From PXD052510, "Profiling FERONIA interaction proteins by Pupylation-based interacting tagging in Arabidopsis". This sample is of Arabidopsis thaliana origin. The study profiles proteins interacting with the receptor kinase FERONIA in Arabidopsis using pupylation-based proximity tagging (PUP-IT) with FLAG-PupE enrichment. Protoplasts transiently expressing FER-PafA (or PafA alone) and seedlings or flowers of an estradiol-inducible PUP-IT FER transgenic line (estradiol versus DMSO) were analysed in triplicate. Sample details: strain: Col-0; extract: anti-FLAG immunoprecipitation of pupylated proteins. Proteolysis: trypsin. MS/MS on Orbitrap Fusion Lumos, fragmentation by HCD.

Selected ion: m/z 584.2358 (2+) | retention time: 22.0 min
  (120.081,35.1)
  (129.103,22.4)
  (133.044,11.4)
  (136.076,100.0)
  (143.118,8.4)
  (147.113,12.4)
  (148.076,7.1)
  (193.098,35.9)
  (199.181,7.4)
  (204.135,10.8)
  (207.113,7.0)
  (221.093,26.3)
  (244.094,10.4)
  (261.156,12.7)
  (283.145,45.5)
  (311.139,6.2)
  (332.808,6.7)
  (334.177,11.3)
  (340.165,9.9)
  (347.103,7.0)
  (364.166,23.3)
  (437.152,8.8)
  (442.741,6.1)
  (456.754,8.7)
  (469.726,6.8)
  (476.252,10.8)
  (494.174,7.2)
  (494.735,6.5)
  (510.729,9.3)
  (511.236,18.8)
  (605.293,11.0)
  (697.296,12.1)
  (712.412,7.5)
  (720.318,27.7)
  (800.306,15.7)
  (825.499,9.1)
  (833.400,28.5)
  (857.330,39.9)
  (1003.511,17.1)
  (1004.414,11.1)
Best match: YFC(cam)E(cam)FC(cam)GK
Match probability: 0.90
Formula: C52H70N12O15S2 | Error: +3.9 ppm | Share of listed intensity explained: 52% | Observed mass: 1166.457 Da | Stretches of unproven order: Y1-F2
Peaks accounted for:
immonium Y	136.076
a2+	283.145
y6+	857.330
immonium F	120.081
y3+	364.166
y1-H2O+	129.103
y4+	511.236
y1+	147.113
y5+	697.296
immonium C(cam)	133.044
y2+	204.135
int(FC(cam)E(cam))	494.174
int(C(cam)E(cam))	347.103
b2+	311.139